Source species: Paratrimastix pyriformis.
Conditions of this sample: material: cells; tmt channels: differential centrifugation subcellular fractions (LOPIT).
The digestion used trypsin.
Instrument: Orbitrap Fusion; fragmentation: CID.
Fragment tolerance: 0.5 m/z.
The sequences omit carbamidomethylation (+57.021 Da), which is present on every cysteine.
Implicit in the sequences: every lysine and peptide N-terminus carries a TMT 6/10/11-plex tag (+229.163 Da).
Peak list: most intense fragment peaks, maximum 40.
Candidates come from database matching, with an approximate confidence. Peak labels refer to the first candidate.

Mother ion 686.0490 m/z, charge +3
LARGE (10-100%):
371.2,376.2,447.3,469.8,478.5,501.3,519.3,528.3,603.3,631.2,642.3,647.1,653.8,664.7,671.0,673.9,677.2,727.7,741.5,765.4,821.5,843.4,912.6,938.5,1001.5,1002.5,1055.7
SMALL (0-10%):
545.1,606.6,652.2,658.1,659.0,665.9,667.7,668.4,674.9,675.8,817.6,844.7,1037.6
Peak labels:
- 371.2: y3+ +PVR
- 1001.5: y9+
- 658.1: y12++ +QSV
- 741.5: b5+
- 1055.7: b8+ +QSV
- 528.3: b8++
- 843.4: b14++
- 938.5: b7-H2O+
- 519.3: b8-H2O++
- 501.3: y9++ or a3+
- 1002.5: y9+ 13C
Best candidate: EAVLVQSVPM[+15.9949]TDGIPVR [90%]
Matched intensity: 53%
Cleavages seen: 3 of 16
Protein match: Deoxyhypusine synthase (PAPYR_7741, A0ABQ8UEW5)
Location: 17-33
Observed mass: 2055.125 Da
Stretches of unproven order: E1-V5, Q6-V8, P9-I14, P15-R17